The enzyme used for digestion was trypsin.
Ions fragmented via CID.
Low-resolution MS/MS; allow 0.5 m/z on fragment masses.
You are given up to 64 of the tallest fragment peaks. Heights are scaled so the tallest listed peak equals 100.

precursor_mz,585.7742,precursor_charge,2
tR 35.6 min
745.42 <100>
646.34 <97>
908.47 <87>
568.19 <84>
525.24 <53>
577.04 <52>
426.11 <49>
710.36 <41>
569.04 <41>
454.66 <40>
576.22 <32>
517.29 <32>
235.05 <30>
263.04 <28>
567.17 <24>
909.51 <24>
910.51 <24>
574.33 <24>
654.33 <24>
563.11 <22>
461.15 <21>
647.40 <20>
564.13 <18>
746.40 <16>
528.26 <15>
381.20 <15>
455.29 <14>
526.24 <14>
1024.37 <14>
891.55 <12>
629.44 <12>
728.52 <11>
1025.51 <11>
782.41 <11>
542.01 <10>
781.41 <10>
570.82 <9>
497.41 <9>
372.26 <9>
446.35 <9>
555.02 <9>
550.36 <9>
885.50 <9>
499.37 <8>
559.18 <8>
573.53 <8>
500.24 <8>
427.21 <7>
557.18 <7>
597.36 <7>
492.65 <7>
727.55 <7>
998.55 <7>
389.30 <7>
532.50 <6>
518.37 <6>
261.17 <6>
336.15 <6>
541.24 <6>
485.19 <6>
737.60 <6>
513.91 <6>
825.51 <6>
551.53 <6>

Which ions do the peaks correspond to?
  261.17 y2
  389.30 y3
  517.29 y4
  646.34 y5
  745.42 y6
  908.47 y7
  454.66 y7++
  528.26 y8++
  263.04 b2
  426.11 b3
  525.24 b4
  654.33 b5
  782.41 b6
  1024.37 b8
  372.26 y3-NH3
  235.05 a2
  577.04 precursor-H2O++
  427.21 b3 M+1
  518.37 y4 M+1
  526.24 b4 M+1
  647.40 y5 M+1
  746.40 y6 M+1
  909.51 y7 M+1
  1025.51 b8 M+1

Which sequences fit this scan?
DFYVEQQNK
Confidence in the match: firm
Next best: none close

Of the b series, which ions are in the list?
b2, b3, b4, b5, b6 and b8.